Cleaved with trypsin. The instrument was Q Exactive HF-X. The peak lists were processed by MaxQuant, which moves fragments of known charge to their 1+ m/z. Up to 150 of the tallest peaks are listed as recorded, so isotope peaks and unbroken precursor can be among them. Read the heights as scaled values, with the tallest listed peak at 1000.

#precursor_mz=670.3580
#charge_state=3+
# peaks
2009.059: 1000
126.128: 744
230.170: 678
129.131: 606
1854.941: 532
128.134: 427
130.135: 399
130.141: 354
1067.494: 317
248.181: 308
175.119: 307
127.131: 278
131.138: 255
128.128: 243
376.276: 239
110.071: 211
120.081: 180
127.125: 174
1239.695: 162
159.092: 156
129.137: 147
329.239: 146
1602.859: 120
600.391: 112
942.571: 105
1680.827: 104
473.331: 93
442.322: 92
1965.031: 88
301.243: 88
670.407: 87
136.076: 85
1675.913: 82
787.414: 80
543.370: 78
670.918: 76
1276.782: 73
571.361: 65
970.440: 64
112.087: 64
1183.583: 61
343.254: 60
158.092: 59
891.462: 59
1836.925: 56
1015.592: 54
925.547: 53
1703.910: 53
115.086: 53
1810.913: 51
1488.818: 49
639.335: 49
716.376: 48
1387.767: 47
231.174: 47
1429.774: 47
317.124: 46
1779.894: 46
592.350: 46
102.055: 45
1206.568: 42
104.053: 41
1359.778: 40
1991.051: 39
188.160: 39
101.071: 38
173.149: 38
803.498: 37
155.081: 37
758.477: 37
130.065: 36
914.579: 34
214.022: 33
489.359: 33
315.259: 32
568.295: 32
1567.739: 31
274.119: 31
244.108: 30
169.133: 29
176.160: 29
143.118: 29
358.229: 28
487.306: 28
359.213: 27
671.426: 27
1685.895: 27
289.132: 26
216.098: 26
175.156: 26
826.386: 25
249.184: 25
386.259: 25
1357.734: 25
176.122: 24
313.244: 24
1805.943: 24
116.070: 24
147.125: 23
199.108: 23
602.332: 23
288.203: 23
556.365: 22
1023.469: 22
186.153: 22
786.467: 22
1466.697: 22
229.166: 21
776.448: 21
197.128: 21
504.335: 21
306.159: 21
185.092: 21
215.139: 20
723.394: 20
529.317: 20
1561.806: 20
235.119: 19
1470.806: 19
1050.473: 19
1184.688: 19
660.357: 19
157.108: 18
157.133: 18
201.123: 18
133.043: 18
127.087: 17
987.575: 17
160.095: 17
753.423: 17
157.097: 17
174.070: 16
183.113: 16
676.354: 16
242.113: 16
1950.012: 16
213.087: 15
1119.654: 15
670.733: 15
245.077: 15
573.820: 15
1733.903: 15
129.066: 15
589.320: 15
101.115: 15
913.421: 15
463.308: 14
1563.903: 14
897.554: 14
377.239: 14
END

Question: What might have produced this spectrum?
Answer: [+229.1629]-VLTGWRPGSGFTNTMR 99%

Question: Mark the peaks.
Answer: imm M 104.053; imm R-NH3 112.087; imm F 120.081; reporter 126.128; reporter 127.125; reporter 127.131; reporter 128.128; reporter 128.134; reporter 129.131; reporter 129.137; reporter 130.135; reporter 130.141; reporter 131.138; y1-H2O 157.108; y1-NH3 158.092; imm W 159.092; imm W M+1 160.095; y1 175.119; y1 M+1 176.122; intact tag 230.170; intact tag M+1 231.174; int. PGS 242.113; y2-NH3 289.132; a1 301.243; y2 306.159; b1 329.239; b2 442.322; b3 543.370; b4 600.391; a5 758.477; b5 786.467; y7 826.386; y8 913.421; a6 914.579; b6-NH3 925.547; b6 942.571; y9 970.440; y10-NH3 1050.473; y10 1067.494; y11-NH3 1206.568; a11 1359.778; b11 1387.767; y13 1466.697; b12-H2O 1470.806; b12 1488.818; y14 1567.739; b13 1602.859; a14 1675.913; y15 1680.827; b14-H2O 1685.895; b14 1703.910; parent 2009.059

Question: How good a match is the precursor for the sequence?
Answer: The computed m/z is 670.3578; the error is therefore +0.3 ppm.

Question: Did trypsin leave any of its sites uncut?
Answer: No, none.

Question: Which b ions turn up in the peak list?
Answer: b1, b2, b3, b4, b5, b6, b11, b12, b13 and b14.

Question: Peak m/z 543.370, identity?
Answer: Identity of m/z 543.370: b3 - the first 3 residues (VLT), charge 1+.